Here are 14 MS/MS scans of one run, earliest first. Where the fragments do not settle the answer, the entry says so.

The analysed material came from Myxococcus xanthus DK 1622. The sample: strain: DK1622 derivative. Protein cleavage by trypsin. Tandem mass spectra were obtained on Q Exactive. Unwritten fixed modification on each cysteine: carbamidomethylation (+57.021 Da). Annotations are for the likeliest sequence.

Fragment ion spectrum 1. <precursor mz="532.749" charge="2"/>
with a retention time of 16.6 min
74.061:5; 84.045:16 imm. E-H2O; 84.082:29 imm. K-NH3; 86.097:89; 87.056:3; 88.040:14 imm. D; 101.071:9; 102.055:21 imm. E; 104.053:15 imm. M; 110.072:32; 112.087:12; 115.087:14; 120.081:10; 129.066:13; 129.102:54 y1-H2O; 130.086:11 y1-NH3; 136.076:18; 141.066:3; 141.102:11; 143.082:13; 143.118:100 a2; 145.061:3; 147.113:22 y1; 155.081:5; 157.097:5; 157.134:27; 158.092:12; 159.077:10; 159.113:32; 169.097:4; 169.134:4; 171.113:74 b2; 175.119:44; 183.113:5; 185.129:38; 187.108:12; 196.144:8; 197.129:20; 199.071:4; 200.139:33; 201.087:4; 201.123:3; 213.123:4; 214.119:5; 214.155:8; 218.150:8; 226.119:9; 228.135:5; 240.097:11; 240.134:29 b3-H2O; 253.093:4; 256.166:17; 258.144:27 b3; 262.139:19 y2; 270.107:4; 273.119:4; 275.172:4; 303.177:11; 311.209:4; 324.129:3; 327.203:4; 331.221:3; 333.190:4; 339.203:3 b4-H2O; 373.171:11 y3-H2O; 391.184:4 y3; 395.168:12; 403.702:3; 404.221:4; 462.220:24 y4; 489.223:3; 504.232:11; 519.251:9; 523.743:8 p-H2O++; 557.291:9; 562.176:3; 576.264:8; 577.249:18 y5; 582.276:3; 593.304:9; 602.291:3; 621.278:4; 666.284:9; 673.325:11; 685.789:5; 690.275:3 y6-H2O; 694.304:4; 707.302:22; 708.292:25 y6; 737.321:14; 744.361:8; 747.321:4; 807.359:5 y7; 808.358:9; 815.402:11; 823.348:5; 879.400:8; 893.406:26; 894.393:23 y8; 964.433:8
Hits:
1. VASVMN[Deamidated]AEDK | high, 98%
Modified residues: deamidation on N6

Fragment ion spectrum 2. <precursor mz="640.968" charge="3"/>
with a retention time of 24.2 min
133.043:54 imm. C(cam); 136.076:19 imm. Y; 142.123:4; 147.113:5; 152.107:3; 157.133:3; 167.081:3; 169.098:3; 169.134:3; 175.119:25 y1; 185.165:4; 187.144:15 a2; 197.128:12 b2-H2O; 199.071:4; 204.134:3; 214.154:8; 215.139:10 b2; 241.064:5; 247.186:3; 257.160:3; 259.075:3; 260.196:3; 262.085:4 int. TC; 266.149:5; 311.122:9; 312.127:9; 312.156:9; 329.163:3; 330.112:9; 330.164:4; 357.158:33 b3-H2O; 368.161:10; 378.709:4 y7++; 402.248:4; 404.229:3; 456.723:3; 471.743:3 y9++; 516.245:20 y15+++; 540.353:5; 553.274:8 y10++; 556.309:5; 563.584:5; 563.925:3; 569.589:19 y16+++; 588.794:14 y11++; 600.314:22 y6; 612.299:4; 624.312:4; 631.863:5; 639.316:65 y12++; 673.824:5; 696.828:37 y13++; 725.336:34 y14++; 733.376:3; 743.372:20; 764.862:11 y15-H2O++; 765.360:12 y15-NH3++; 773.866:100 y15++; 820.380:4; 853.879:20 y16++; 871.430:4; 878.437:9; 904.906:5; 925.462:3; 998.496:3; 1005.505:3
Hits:
1. LTCPGN[Deamidated]TAYGERPPSGSR | high, 99%
Modified residues: deamidation on N6

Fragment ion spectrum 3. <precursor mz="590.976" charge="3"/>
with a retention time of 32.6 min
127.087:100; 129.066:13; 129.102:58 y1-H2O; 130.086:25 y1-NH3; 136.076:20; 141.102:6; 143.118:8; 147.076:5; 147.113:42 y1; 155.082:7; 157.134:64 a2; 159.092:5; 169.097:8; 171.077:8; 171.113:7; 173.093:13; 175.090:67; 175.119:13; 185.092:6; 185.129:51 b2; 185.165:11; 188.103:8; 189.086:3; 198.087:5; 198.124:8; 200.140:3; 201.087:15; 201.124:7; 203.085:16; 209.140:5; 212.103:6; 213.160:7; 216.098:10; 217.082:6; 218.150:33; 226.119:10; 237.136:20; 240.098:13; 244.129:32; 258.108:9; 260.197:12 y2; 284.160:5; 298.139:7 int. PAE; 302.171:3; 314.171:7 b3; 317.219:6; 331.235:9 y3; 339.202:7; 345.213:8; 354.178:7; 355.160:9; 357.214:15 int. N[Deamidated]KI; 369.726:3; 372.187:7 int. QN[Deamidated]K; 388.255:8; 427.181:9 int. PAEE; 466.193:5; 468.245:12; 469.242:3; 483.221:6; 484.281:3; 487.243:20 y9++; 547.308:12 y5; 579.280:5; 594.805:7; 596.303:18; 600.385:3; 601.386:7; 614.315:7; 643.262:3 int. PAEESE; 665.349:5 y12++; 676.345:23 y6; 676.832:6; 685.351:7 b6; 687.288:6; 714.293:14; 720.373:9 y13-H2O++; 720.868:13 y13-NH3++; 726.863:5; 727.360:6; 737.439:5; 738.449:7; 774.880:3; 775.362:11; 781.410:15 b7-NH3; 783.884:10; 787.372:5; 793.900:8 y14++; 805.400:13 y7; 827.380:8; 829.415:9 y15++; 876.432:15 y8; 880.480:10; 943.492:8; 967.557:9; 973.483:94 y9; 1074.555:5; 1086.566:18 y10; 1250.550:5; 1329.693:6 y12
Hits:
1. LAEQN[Deamidated]KIPAEESEAIK | high, 99%
Modified residues: deamidation on N5

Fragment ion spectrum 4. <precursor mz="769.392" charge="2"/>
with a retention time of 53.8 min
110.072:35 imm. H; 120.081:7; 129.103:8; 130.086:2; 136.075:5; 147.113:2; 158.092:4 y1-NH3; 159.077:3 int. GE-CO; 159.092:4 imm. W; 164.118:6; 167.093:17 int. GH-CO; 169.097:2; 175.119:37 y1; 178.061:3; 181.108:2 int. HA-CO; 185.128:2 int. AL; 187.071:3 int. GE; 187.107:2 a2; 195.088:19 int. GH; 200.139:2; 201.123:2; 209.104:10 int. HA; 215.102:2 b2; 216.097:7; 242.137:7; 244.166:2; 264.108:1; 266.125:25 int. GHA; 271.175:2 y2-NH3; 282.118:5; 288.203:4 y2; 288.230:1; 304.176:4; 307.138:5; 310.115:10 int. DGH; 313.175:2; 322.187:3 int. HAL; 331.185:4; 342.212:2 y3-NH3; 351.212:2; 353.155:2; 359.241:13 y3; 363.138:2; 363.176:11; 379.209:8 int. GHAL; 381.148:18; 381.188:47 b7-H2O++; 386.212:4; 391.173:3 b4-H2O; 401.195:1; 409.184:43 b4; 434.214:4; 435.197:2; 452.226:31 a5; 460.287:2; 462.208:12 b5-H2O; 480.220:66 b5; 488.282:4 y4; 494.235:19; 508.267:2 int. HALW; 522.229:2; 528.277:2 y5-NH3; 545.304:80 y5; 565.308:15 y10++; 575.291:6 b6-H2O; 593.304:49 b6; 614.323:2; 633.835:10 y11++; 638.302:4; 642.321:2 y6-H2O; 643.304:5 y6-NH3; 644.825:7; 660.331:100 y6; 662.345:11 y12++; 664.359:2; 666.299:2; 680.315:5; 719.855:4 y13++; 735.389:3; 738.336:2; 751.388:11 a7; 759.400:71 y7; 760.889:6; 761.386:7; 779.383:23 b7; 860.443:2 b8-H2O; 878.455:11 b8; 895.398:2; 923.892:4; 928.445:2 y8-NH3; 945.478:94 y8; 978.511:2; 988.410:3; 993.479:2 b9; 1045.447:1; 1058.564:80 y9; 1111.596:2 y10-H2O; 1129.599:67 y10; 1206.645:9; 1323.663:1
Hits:
1. VDGHALWVN[Deamidated]GEALR | high, 99%
Modified residues: deamidation on N9

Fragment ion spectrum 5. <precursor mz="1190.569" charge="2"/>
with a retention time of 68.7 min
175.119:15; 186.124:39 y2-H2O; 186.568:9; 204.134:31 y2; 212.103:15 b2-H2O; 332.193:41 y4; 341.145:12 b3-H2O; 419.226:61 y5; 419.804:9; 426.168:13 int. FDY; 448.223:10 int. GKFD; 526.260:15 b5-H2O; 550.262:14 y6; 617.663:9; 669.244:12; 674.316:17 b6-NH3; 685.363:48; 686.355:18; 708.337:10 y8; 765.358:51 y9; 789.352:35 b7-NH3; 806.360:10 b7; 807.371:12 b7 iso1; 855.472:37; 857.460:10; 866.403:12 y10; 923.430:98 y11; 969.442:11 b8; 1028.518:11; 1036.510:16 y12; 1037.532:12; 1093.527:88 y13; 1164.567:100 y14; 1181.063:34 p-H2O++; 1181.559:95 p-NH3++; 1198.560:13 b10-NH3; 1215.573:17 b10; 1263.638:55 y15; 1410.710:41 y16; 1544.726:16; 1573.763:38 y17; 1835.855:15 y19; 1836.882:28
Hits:
1. QTEGKFDYFVAGLGTGGTMSGAGK picked at isotope +1 | high, 99%
Modified residues: none

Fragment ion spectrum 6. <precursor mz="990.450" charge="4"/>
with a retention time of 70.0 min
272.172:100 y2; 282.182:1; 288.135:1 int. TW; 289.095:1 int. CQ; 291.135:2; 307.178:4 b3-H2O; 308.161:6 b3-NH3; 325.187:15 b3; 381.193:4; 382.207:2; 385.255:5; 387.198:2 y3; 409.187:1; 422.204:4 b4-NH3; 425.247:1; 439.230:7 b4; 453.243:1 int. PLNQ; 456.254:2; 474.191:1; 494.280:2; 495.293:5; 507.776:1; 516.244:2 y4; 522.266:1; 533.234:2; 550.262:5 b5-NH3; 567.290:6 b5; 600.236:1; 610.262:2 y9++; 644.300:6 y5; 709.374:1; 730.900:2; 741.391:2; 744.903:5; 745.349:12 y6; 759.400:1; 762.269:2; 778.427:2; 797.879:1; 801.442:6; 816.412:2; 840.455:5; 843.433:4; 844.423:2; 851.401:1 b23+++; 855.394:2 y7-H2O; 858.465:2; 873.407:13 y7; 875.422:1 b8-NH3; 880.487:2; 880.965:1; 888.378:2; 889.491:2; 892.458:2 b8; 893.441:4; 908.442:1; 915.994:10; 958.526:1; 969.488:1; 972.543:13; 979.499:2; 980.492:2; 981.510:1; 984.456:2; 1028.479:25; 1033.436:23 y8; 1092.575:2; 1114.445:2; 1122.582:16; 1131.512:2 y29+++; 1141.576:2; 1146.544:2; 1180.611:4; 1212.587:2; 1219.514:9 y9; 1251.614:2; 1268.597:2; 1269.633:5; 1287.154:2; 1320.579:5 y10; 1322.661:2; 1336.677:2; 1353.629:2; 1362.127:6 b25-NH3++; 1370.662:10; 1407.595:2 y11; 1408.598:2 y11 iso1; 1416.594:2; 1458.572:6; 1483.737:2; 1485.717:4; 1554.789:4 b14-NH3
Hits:
1. NPLNQPIDVHGILCPHEN[Deamidated]ATNDTSTWCQTQEDPR | very low, 30%
2. NPLNQPIDVHGILCPHENATN[Deamidated]DTSTWCQTQEDPR | very low, 30%
3. NPLNQPIDVHGILCPHENATNDTSTWCQTQEDPR picked at isotope +1 | very low, 25%
4. something unlisted | very low, 15%

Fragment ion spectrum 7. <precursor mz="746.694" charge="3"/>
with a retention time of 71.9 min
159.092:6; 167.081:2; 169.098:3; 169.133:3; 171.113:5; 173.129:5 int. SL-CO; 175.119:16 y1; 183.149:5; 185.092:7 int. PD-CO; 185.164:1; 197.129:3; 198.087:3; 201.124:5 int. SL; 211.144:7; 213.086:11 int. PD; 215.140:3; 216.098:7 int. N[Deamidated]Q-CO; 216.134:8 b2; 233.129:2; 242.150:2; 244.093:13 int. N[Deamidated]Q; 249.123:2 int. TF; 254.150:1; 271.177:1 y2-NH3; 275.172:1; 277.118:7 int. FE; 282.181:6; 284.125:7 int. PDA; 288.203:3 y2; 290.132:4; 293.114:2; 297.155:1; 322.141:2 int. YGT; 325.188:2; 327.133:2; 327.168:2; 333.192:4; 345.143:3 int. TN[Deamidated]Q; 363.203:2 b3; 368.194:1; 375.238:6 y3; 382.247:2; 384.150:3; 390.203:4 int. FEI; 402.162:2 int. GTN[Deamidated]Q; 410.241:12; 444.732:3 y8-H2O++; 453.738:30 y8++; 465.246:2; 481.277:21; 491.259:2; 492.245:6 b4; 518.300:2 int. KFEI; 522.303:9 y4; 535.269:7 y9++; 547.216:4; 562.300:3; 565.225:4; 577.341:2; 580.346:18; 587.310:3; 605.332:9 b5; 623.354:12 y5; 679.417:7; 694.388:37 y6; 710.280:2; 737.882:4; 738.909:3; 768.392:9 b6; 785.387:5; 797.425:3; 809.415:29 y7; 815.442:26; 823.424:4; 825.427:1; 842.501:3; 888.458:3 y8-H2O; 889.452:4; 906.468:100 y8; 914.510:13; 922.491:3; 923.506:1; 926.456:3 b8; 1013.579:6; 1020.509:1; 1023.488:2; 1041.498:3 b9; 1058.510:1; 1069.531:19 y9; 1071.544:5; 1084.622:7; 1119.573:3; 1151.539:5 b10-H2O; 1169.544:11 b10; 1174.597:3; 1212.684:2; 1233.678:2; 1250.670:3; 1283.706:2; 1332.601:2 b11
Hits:
1. SKFEIYGTN[Deamidated]QYPDATFSLR | high, 98%
Modified residues: deamidation on N9

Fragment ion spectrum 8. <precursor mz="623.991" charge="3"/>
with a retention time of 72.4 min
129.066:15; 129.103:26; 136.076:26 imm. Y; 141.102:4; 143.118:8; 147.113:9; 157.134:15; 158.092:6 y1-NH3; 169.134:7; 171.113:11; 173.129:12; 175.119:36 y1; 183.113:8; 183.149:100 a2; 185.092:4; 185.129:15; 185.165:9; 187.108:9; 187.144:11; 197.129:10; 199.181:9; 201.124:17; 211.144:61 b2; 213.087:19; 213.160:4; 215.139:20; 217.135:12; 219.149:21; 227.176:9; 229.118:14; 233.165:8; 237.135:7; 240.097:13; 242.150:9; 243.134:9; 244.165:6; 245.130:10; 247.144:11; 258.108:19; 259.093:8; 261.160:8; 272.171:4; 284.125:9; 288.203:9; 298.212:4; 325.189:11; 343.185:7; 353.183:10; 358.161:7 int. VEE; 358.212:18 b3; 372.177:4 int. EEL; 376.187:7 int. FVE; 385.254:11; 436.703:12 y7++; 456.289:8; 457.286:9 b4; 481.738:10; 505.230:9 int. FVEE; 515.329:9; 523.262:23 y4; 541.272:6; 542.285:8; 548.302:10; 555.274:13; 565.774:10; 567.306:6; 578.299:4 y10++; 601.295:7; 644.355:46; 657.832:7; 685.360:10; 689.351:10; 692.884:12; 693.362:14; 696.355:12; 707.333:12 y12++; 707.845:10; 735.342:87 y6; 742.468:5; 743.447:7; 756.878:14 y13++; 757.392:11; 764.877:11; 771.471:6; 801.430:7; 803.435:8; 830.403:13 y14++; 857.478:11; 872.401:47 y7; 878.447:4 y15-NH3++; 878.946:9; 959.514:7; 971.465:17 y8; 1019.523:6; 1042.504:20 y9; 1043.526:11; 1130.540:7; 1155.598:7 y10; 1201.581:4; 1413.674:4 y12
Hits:
1. PLFVEELAVHPDYQGR | high, 99%
Modified residues: none

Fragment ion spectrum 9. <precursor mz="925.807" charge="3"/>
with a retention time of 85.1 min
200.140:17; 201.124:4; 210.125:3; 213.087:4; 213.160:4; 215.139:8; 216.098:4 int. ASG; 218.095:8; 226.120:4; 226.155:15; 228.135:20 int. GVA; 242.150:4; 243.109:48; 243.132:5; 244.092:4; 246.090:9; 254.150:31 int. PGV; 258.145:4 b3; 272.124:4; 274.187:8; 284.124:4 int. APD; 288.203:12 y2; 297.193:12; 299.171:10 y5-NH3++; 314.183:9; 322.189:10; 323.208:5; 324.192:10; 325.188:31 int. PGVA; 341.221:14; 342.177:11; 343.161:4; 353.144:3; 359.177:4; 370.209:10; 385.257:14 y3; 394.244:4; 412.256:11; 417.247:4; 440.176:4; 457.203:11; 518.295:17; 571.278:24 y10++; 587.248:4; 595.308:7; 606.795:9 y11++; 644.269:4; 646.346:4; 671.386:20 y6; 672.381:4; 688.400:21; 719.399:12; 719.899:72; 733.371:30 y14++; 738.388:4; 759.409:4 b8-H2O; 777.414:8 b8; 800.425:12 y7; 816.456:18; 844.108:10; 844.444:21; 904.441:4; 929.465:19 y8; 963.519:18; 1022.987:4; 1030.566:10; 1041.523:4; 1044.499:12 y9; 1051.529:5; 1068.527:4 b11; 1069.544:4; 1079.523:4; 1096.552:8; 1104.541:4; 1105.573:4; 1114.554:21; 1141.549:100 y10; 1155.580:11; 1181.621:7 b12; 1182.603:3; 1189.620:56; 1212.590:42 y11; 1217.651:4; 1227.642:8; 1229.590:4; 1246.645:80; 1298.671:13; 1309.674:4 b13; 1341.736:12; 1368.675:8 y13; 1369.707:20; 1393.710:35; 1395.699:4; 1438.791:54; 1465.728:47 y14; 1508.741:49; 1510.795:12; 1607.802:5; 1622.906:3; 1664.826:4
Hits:
1. VASGSVYLFSGLQPGVAPDEEGTQPIR picked at isotope +1 | high, 99%
Modified residues: none

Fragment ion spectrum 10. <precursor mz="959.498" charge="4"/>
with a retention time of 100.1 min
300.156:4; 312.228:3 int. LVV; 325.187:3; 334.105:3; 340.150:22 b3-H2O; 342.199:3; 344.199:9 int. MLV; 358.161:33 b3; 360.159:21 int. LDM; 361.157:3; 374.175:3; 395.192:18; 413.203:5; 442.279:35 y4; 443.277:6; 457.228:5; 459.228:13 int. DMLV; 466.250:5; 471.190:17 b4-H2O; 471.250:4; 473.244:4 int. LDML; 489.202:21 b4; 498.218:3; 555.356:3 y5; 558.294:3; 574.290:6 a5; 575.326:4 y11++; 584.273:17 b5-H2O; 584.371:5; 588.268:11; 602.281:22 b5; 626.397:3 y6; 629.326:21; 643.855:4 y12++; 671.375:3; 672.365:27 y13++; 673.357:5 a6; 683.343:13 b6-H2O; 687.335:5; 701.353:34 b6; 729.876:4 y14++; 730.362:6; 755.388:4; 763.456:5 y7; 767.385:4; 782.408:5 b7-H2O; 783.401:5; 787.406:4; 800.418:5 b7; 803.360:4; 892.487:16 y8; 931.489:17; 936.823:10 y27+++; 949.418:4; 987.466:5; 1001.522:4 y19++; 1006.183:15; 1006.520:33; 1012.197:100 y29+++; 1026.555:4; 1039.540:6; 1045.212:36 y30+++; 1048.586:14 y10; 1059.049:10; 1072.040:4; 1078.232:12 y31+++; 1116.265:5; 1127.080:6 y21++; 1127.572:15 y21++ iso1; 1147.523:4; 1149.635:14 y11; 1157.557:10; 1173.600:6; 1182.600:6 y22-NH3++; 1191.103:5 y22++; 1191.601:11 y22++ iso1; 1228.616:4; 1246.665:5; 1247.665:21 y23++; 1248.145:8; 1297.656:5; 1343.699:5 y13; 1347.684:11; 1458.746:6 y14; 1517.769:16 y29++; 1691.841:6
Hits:
1. ELDMLVVPEGGSLLQHNLTMVVDGHTGVEHAIPVAR picked at isotope +1 | medium, 75%
2. ELDMLVVPEGGSLLQHN[Deamidated]LTMVVDGHTGVEHAIPVAR | very low, 20%
The 1 Da shift has two readings: isotope or deamidation.

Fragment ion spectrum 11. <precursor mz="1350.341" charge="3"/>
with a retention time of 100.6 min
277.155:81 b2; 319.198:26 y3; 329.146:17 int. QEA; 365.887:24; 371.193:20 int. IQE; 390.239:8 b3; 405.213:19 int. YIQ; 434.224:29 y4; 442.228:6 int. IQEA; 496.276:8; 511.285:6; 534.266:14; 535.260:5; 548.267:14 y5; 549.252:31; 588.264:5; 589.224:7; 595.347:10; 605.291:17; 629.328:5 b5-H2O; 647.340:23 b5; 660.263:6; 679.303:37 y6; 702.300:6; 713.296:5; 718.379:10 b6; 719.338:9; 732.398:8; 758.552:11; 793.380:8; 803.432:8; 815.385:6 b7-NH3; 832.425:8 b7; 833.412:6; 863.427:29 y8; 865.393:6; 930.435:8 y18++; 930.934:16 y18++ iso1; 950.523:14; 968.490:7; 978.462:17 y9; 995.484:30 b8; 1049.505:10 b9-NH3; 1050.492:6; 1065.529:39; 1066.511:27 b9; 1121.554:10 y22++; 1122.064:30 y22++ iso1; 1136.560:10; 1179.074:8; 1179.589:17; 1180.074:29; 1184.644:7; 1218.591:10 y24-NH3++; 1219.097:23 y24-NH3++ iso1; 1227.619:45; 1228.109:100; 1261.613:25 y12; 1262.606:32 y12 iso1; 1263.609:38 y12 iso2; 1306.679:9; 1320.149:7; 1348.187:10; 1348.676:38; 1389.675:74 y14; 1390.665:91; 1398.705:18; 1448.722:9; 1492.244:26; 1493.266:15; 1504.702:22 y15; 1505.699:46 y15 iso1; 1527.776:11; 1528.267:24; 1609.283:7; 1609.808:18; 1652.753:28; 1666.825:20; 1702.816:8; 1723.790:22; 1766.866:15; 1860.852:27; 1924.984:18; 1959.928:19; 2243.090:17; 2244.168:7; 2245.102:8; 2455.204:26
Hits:
1. IYIQEANYASTVGLAPNGIIVHAFN[Deamidated]GAPVSDAIMNDATK picked at isotope +2 | fairly high, 90%
Modified residues: deamidation on N25

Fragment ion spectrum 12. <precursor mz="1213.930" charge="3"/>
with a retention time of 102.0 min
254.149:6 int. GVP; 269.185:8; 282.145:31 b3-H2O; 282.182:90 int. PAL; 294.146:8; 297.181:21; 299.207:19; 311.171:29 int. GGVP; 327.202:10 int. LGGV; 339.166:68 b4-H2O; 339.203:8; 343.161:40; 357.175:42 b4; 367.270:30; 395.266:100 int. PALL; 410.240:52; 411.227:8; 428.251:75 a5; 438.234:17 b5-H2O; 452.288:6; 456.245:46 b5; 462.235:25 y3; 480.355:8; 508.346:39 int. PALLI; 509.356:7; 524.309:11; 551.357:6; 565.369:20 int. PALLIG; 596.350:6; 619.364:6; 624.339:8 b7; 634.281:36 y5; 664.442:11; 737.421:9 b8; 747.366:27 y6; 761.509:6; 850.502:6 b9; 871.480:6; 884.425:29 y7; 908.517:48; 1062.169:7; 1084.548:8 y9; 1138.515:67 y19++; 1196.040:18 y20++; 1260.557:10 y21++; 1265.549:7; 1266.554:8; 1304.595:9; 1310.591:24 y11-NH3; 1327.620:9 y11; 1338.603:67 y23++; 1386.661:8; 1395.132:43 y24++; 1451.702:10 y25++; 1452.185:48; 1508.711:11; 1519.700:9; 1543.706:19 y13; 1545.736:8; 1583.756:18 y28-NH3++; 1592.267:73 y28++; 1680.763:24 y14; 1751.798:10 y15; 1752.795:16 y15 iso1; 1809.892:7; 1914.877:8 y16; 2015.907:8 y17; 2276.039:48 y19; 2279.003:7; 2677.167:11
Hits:
1. ELGGVPALLIGVEDPYTYAHSENESLHLGDWEK picked at isotope +1 | high, 99%
Modified residues: none

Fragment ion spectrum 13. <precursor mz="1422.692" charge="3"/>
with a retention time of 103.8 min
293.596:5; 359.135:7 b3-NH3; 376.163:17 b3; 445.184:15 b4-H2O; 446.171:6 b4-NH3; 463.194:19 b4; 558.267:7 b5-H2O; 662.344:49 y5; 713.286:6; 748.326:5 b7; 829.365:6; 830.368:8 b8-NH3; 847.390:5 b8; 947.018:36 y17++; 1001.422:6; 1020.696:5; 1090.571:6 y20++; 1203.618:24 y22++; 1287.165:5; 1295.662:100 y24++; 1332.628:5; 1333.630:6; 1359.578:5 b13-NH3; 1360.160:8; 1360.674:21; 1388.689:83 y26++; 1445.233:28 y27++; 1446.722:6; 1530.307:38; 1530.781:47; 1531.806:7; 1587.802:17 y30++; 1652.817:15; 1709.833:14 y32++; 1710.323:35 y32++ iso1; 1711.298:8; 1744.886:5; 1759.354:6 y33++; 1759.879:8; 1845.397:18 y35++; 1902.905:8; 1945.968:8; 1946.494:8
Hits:
1. NFNSLGDVDEN[Deamidated]GIIGEPSPESAEPGPRPQLLLGSDIGWMR picked at isotope +1 | fairly high, 90%
Modified residues: deamidation on N11

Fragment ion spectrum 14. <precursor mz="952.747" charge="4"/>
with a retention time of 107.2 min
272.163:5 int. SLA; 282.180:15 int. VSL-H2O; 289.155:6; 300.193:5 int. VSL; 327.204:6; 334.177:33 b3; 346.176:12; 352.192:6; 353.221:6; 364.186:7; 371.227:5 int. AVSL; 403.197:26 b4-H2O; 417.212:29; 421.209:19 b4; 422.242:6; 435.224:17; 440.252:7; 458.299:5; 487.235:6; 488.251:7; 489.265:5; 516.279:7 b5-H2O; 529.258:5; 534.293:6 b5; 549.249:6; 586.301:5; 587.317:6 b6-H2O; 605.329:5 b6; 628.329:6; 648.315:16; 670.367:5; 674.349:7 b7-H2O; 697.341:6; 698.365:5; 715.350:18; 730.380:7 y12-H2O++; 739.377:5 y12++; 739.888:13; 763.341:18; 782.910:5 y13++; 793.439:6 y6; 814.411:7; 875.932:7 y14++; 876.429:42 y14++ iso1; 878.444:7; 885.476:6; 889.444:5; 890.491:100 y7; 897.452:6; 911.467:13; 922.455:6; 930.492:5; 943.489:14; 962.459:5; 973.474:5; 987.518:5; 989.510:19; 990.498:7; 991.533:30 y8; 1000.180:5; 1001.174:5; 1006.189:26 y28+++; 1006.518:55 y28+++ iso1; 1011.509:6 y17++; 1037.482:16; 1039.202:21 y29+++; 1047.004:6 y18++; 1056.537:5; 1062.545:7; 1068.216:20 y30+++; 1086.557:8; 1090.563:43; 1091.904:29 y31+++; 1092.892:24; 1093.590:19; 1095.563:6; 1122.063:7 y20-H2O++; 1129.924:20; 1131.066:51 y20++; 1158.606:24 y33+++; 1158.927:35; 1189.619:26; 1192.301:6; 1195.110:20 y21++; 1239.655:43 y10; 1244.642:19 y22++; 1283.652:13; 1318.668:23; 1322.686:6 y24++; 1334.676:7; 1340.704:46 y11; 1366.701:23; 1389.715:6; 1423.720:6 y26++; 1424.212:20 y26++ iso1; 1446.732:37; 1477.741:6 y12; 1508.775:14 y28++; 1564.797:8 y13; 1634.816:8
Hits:
1. YAVSLASVGLDSGVVKPAAVGDWSHTFTTPPFQFVR picked at isotope +1 | high, 99%
Modified residues: none